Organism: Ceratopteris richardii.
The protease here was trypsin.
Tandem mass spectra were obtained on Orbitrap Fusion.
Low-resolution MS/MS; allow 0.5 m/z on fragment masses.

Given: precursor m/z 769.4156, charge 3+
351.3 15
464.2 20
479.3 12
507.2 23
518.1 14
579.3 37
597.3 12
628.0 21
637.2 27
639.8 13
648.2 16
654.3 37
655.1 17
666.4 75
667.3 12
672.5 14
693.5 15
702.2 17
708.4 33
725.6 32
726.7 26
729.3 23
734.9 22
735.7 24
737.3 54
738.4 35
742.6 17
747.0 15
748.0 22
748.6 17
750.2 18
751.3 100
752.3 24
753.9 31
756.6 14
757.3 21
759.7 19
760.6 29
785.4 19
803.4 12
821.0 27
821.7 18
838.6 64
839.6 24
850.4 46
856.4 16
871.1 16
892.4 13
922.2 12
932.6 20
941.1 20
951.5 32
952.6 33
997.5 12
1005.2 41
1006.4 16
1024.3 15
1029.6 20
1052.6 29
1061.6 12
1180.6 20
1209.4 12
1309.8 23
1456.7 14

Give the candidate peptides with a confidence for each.
ALLQDIAIITGAEFIASDLGM[Oxidation]K (almost certain)

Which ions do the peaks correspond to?
464.2: y4, 579.3: y5, 628.0: y12 2+, 654.3: b6, 666.4: y6, 667.3: y6 iso1, 708.4: b7-NH3, 734.9: y14 2+, 737.3: y7, 785.4: b15 2+, 821.0: b16 2+, 838.6: b8, 839.6: b8 iso1, 850.4: y8, 922.2: b18 2+, 941.1: y18 2+, 951.5: b9, 997.5: y9, 1005.2: y19 2+, 1052.6: b10, 1061.6: y20 2+, 1180.6: b12, 1309.8: b13, 1456.7: b14

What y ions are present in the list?
y4, y5, y6, y7, y8, y9, y12, y14, y18, y19 and y20.

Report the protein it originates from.
RuBisCO large subunit-binding protein subunit alpha (KP509_10G077900, A0A8T2U0W5), residues 346 to 367.

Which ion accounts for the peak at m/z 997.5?
m/z: 997.5 | Ion: y9 | Description: the last 9 residues (FIASDLGMK), charge 1+